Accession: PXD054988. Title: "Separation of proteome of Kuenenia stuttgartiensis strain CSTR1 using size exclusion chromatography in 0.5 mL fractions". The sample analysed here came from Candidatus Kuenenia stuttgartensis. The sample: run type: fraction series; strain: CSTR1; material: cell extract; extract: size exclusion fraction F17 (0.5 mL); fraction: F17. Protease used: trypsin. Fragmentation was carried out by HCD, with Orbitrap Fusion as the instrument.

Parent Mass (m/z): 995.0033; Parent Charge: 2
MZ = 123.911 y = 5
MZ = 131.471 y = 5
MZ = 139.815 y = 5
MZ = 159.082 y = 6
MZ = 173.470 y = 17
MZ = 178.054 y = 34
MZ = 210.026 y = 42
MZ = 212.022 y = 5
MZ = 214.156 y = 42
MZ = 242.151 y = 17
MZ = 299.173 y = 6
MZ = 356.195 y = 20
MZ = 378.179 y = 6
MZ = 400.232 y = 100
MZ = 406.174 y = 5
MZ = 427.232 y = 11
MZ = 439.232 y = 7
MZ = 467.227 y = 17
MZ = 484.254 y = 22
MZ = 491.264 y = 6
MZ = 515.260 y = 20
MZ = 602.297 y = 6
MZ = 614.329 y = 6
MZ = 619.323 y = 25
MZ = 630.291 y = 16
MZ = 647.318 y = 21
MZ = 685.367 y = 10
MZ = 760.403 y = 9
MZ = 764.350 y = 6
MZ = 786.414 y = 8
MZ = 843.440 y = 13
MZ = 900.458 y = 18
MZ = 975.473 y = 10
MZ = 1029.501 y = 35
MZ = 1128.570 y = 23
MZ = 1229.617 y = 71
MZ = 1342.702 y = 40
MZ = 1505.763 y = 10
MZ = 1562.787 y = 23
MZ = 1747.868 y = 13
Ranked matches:
* (+57.02)-ALGGAGYITVENTAVDPAGR (possible, 50%)
* none of these (possible, 50%)
Identified fragments:
y4+	400.232
y12+	1229.617
a2+	214.156
y13+	1342.702
y10+	1029.501
a7+	619.323
y11+	1128.570
y15+	1562.787
b6+	484.254
b7+	647.318
b4+	356.195
y5+	515.260
y9+	900.458
b2+	242.151
y18+	1747.868
b9-H2O+	843.440
b5+	427.232
y14+	1505.763
y7+	685.367
b8+	760.403
y8+	786.414
b3+	299.173
y6+	614.329